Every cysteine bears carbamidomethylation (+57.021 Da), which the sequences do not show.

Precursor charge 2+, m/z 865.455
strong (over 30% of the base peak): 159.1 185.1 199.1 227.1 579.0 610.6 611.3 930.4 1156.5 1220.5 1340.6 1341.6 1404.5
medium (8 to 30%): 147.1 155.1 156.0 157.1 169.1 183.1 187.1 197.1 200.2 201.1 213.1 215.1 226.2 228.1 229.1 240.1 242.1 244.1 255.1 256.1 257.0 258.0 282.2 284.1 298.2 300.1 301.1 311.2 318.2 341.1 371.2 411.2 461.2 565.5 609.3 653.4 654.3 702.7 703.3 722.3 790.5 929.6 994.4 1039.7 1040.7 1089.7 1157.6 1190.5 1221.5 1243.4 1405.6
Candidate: LLVPSPEGM(+15.99)SEIYLR(+10.01)
Certainty: confident
Mods: oxidation on M9 and a heavy SILAC label on R15
Monoisotopic mass: 1728.8996 Da
Bonds covered: 10 of 14
Residues whose order the peaks leave open: P6-E7, G8-M9, Y13-L14
Fragment assignments: 185.1 = y1 +R(+10.01) | 461.2 = y3 +YL | 703.3 = y5 +EI | 790.5 = y6 +S | 994.4 = y8 +GM(+15.99) | 1220.5 = y10 +PE | 610.6 = y10^2 | 654.3 = y11^2 +S | 1404.5 = y12 +P | 702.7 = y12^2 | 227.1 = b2 +LL | 1156.5 = b11 | 199.1 = a2 | 298.2 = a3 or y2 | 1157.6 = b11+i | 1221.5 = y10+i | 1405.6 = y12+i

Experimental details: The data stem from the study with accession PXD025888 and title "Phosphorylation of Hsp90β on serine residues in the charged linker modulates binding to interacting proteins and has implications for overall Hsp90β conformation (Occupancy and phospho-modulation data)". The material is from Homo sapiens. Note that the instrument was Orbitrap Fusion. The fragment scans are low resolution (about ±0.5 m/z).